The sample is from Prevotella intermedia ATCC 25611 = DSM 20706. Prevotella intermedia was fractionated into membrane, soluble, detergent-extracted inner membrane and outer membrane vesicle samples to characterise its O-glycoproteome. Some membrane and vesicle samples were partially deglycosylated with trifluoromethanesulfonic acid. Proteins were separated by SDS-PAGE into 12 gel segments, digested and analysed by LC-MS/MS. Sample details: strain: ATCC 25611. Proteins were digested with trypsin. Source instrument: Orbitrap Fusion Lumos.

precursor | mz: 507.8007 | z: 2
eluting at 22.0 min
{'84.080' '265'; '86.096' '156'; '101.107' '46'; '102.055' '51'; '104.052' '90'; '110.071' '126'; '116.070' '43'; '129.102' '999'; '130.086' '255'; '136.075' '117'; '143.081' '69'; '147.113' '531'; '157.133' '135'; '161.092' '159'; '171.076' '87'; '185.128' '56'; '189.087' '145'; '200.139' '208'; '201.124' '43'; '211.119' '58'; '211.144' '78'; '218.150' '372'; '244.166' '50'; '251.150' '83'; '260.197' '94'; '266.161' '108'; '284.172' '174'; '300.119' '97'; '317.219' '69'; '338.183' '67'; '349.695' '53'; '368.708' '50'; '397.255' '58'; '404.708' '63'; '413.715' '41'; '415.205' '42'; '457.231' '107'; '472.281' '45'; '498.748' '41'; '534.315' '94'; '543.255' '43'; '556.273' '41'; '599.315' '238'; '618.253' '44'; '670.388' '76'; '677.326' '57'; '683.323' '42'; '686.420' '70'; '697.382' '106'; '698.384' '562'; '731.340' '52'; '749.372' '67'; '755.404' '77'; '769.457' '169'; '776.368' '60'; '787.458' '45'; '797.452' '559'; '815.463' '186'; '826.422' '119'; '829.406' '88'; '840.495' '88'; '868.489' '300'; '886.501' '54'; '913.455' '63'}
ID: ARIEEVVAK
Certainty: very strong, 99%
Lower-ranked matches: none close
Calculated monoisotopic mass: 1013.5869 Da
Precursor error: -0.1 ppm
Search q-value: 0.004
Taxon: Prevotella intermedia
Order not fixed by the main ion series: I3-E5
Peak annotations: y1-H2O at 129.102, b6 at 698.384, b7 at 797.452, y1 at 147.113, y2 at 218.150, b8 at 868.489, imm(K-NH3) at 84.080, y1-NH3 at 130.086, b5 at 599.315, y2-H2O at 200.139, a7 at 769.457, imm(L/I) at 86.096, internal EEVV at 457.231, a8 at 840.495, a6 at 670.388, y3 at 317.219, b2-NH3 at 211.119, b6++ at 349.695, imm(E) at 102.055, imm(K) at 101.107, y7 at 787.458, y8++ at 472.281, y2-NH3 at 201.124